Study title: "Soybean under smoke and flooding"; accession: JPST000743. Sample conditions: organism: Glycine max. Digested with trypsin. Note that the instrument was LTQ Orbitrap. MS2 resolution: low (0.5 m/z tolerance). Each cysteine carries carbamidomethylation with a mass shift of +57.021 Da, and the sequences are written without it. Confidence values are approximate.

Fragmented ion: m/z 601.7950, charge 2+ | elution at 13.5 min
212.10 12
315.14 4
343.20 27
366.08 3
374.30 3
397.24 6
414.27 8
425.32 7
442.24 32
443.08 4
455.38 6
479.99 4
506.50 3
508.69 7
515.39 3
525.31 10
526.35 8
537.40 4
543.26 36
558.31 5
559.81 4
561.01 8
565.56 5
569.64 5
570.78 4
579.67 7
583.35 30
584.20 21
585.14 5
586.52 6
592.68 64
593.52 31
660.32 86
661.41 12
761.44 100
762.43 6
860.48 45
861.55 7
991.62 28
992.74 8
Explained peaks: y7 = 660.32 | y8 = 761.44 | y9 = 860.48 | y10 = 991.62 | b2 = 212.10 | b3 = 343.20 | b4 = 442.24 | b5 = 543.26 | b4-NH3 = 425.32 | b5-H2O = 525.31 | a3 = 315.14 | a4 = 414.27 | a5 = 515.39 | p-H2O++ = 592.68 | b4 iso1 = 443.08 | y7 iso1 = 661.41 | y8 iso1 = 762.43 | y9 iso1 = 861.55 | y10 iso1 = 992.74
Top hit: PNMVTPGSNSAK - 90%
Chemical formula: C49H83N15O18S
Precursor error: -0.6 ppm
Backbone bonds with an ion: 4 of 11
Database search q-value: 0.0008
Neutral mass: 1201.575 Da
Order not fixed by the main ion series: P1-N2, P6-K12